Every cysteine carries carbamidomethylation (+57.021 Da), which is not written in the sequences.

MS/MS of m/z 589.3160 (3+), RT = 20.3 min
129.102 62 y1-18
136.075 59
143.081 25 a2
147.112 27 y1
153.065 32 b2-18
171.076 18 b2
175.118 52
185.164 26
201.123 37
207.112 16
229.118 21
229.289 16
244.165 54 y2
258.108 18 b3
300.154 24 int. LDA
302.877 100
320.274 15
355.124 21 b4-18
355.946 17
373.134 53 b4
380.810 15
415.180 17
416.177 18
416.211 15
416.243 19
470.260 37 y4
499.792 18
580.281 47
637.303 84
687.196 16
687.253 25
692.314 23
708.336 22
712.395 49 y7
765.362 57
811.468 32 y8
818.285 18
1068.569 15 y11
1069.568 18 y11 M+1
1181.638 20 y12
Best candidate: (+42.01)-AGSDLVLDAAVGGKPEPK (0.85)
Modified residues: acetylation on the N-terminus
Molecular formula: C77H128N20O27
Calculated monoisotopic mass: 1764.9258 Da
Error: +0.2 ppm
Matched intensity: 40%
Backbone bonds with an ion: 10 of 17
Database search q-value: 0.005
Protein match: Titin (Ttn, A2ASS6)
Organism: Mus musculus
Measured neutral mass: 1764.926 Da

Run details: Material from Mus musculus was analysed. Sample conditions: genotype: wild type; treatment: anti-MCCA antibody pull-down. The enzyme used for digestion was trypsin. Fragment spectra were generated by HCD and measured on Q Exactive.